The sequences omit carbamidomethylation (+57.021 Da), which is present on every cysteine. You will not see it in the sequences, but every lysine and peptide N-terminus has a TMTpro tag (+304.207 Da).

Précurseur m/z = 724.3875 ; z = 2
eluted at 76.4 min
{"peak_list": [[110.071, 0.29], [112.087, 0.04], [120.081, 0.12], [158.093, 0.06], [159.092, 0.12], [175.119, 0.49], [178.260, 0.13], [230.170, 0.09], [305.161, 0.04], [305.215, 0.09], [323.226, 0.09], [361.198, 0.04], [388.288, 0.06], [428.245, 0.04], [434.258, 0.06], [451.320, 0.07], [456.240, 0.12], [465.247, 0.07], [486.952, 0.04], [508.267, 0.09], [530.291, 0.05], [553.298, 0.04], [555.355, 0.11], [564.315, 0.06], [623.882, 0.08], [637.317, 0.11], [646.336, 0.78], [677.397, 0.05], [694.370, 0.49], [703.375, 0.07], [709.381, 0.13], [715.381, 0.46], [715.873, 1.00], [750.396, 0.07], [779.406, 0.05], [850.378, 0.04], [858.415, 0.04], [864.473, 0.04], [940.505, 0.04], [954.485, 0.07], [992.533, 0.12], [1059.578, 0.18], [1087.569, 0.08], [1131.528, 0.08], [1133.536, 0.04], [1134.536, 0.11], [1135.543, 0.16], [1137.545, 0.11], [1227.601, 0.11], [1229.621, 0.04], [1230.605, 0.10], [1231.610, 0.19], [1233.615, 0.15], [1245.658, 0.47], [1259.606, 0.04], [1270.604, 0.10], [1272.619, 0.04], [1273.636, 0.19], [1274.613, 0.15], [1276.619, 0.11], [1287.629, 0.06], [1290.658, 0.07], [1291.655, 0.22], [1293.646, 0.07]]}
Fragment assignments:
y1 175.119
y2 361.198
y3 508.267
y7 864.473
y8 992.533
b1 456.240
b6 940.505
b7 1087.569
y1-NH3 158.093
a1 428.245
a7 1059.578
p-H2O²⁺ 715.381
p-NH3²⁺ 715.873
R-NH3 immonium 112.087
F immonium 120.081
W immonium 159.092
tag ion 305.215
Plausible peptides:
1. EQGVLSFWR with a sodium ion in place of a proton (+21.982 Da) (unlocalised)	90%
Protein: ADP/ATP translocase 2 (Slc25a5, P51881) | Residues: 64-72 | Species: Mus musculus | Observed mass: 1446.760 Da

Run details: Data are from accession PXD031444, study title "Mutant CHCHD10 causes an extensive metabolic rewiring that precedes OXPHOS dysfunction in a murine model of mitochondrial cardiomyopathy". Biological source: Mus musculus. Conditions of this sample: material: heart. The protease here was trypsin. The fragmentation method was HCD, and the measurements were made on Orbitrap Fusion Lumos.